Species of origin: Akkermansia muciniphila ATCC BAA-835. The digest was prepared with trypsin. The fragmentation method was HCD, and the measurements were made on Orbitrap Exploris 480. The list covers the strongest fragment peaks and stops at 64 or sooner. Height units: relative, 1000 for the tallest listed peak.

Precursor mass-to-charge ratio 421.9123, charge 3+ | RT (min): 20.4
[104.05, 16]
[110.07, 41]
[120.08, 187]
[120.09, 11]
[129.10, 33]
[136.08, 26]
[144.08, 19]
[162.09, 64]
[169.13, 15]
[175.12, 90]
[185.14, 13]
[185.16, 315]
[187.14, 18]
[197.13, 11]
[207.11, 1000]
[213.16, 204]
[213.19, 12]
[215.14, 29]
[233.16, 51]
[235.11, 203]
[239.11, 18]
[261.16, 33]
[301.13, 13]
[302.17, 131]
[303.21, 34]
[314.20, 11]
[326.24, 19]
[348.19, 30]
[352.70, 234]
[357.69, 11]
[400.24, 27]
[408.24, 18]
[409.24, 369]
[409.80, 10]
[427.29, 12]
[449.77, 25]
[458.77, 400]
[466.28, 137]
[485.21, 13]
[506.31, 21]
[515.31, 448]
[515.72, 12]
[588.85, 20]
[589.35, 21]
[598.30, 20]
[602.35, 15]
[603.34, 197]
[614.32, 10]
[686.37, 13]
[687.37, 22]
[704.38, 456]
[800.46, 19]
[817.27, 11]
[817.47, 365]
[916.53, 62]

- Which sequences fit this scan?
  * SFLVITHYKR, high, 99%

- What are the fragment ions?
  207.11 = a(2), 704.38 = y(5), 515.31 = y(8)^2, 458.77 = y(7)^2, 409.24 = y(6)^2, 817.47 = y(6), 185.16 = LV-CO internal, 352.70 = y(5)^2, 213.16 = LV internal, 235.11 = b(2), 603.34 = y(4), 120.08 = imm. F, 466.28 = y(3), 302.17 = y(4)^2, 175.12 = y(1), 916.53 = y(7), 233.16 = FL-CO internal, 110.07 = imm. H, 303.21 = y(2), 261.16 = FL internal, 348.19 = b(3), 215.14 = IT internal, 136.08 = imm. Y, 449.77 = y(7)-H2O^2, 589.35 = y(9)^2+i, 506.31 = y(8)-H2O^2, 588.85 = y(9)^2, 326.24 = LVI internal, 187.14 = IT-CO internal, 239.11 = TH internal, 686.37 = y(5)-H2O, 301.13 = HY internal, 427.29 = LVIT internal, 197.13 = IT-H2O internal, 314.20 = VIT internal

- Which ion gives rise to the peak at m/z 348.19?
  That peak, m/z 348.19, is b(3): the first 3 residues (SFL), charge 1+.